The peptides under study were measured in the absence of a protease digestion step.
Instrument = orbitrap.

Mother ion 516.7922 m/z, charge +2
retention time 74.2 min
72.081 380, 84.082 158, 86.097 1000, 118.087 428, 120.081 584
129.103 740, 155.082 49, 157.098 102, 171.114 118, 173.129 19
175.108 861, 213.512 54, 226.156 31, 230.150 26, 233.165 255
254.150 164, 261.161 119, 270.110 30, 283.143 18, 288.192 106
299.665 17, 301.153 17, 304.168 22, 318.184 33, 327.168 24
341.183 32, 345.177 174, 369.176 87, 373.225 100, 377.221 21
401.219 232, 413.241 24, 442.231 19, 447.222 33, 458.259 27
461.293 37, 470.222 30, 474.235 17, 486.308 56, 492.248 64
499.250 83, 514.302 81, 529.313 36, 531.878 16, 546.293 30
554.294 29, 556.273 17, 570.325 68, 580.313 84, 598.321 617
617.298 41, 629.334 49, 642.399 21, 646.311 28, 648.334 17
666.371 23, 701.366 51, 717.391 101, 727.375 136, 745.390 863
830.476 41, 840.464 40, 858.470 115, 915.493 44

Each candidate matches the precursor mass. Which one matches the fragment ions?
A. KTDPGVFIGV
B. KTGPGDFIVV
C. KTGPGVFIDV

A = KTDPGVFIGV. Matching the b and y ions to the spectrum gives 13 for A, 5 for B and 4 for C.

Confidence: confident
What each peak is: {"118.087": "y1 +V", "175.108": "y2 +G", "288.192": "y3 +I", "230.150": "b2 +KT", "345.177": "b3 +D", "442.231": "b4 +P", "499.250": "b5 +G", "598.321": "b6 +V", "299.665": "b6(2+)", "745.390": "b7 +F", "858.470": "b8 +I", "915.493": "b9 +G", "458.259": "b9(2+)", "157.098": "y2-H2O", "327.168": "b3-H2O", "580.313": "b6-H2O", "727.375": "b7-H2O", "840.464": "b8-H2O", "570.325": "a6", "717.391": "a7", "830.476": "a8", "155.082": "internal PG", "171.114": "internal IG", "233.165": "internal FI-CO", "254.150": "internal PGV", "261.161": "internal FI", "270.110": "internal DPG", "304.168": "internal GVF", "318.184": "internal FIG", "369.176": "internal DPGV", "401.219": "internal PGVF", "514.302": "internal PGVFI", "72.081": "immonium V", "84.082": "immonium K-NH3", "86.097": "immonium L/I", "120.081": "immonium F"}